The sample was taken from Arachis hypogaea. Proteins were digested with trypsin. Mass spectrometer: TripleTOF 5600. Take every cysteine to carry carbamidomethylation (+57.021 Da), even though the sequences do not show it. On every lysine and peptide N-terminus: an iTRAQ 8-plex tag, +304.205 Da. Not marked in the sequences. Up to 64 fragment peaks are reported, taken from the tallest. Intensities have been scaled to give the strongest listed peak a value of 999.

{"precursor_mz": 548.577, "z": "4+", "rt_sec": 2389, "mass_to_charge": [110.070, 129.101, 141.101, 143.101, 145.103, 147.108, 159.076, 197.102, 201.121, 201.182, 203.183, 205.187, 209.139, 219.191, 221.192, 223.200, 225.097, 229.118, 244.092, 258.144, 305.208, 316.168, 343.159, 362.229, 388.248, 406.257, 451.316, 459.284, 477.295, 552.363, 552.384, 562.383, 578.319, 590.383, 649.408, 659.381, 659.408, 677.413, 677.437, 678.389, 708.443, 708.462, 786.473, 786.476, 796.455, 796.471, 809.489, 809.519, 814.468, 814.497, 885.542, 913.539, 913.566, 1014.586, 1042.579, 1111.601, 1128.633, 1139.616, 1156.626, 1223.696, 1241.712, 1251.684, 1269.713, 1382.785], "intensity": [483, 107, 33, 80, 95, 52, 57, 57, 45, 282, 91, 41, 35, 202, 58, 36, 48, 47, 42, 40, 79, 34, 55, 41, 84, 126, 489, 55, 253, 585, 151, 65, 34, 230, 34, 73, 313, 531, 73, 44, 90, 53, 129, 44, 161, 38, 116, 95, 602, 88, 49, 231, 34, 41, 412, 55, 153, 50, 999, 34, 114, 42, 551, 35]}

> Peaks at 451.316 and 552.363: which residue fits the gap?
Between the peaks lies a gap of 101.047, matching threonine (T), for which the residue mass is 101.048.

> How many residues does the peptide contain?
Its length is 15 residues.

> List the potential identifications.
TALSHVENLITGVTK
Confidence in the match: 0.99

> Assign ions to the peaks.
imm. H	110.07
TG internal	159.08
SH-CO internal	197.10
LS internal	201.12
SH internal	225.10
VE internal	229.12
EN internal	244.09
TGV internal	258.14
VEN internal	343.16
b1+	406.26
y1+	451.32
b2-H2O+	459.28
b2+	477.30
y2+	552.36
a3+	562.38
b3+	590.38
b4-H2O+	659.41
b4+	677.41
y4+	708.46
a5+	786.47
b5-H2O+	796.46
y5+	809.49
b5+	814.47
a6+	885.54
b6+	913.54
a7+	1014.59
b7+	1042.58
a8+	1128.63
b8+	1156.63
a9+	1241.71
b9-H2O+	1251.68
b9+	1269.71
b10+	1382.79

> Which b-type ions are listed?
b1, b2, b3, b4, b5, b6, b7, b8, b9 and b10.

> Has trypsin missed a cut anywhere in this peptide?
None present.

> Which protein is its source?
Large ribosomal subunit protein uL6 alpha-beta domain-containing protein (Ahy_A07g032993, A0A444YAE6), residues 74 to 88 (shared; other genes: 2).